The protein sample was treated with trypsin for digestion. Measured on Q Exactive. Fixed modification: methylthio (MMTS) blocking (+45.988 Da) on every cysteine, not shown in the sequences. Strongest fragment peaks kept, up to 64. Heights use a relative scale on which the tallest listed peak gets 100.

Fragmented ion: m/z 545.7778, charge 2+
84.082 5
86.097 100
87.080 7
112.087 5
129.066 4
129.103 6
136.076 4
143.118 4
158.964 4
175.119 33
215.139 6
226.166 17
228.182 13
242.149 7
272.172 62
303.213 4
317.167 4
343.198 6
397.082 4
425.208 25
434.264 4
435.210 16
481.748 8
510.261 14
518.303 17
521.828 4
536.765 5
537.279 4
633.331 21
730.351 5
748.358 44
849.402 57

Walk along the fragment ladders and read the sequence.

Precursor m/z 545.7778, charge 2+, neutral mass 1089.541 Da.

The y series is read from the C-terminus and starts from water plus a proton (19.018):
y1 175.119: +156.101 = R
y2 303.213: +128.094 = K
y4 518.303: +215.090 = possibly N + T, or Q + S
y5 633.331: +115.028 = D
y6 748.358: +115.027 = D
y7 849.402: +101.044 = T
Gap between the last y ion and the whole peptide (MH+): 241.15 = possibly L/I + Q

b series, read from the N-terminus, beginning at a proton (1.007):
b? 129.066: +128.059 = possibly Q, or A + G
b? 242.149: +113.083 = L/I
b? 343.198: +101.049 = T

These steps get as far as {128.059}LTDD{215.090}KR, leaving the gaps open. Any L could be I.

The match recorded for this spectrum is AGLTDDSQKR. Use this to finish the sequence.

The gap of 128.059 is AG, calculated 128.059.
The gap of 215.090 is SQ, calculated 215.091.
Total: 1089.541 Da calculated, 1089.541 Da from the precursor.

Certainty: confident, 99%
Marked peaks:
175.119  y1
303.213  y2
518.303  y4
633.331  y5
317.167  y5++
748.358  y6
849.402  y7
425.208  y7++
481.748  y8++
510.261  y9++
129.066  b2
242.149  b3
343.198  b4
730.351  y6-H2O
215.139  int LT
84.082  K-NH3 immonium
86.097  L/I immonium
112.087  R-NH3 immonium